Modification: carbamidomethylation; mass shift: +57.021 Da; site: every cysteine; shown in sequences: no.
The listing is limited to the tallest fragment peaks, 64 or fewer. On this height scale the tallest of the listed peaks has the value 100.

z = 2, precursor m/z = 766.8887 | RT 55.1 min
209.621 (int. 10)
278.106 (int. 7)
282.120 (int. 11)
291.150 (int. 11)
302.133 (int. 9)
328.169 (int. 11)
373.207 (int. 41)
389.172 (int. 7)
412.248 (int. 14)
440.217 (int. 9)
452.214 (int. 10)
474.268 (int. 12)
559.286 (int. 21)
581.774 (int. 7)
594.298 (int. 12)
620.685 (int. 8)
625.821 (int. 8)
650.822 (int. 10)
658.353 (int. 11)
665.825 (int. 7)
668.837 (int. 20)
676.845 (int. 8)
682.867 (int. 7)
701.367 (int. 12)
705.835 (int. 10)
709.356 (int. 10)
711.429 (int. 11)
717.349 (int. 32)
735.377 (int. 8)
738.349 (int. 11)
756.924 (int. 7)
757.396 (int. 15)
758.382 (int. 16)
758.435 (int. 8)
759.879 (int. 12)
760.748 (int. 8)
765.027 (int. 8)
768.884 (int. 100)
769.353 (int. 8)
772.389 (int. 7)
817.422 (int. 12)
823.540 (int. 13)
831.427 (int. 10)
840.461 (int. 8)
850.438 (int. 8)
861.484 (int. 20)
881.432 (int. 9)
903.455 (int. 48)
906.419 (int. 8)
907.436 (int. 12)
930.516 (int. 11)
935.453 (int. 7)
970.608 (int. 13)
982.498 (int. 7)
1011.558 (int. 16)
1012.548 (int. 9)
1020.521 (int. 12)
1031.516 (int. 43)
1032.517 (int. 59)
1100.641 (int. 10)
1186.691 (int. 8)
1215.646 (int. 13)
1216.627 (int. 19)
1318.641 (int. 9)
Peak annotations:
y3 +PEK	373.207
y4 +W	559.286
y9	1031.516
y11 +AI	1215.646
b6	717.349
b8 +VS	903.455
prec-NH3^2+	758.382
Proposed peptide: W[Dioxidation]VAIQSVSAWPEK (85%)
Modifications: dioxidation on W1
Error: -2.8 ppm
Bond coverage: 6 of 12
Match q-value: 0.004
Source protein: Cytosolic non-specific dipeptidase (CNDP2, Q96KP4)
Protein positions: 25-37
Protein's organism: Homo sapiens
Neutral mass: 1531.763 Da

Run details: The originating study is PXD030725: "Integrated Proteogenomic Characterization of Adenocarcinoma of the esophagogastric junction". Species of origin: Homo sapiens. Recorded for this sample: material: esophagogastric junction tissue. The digest was prepared with trypsin. Data were collected on autoflex.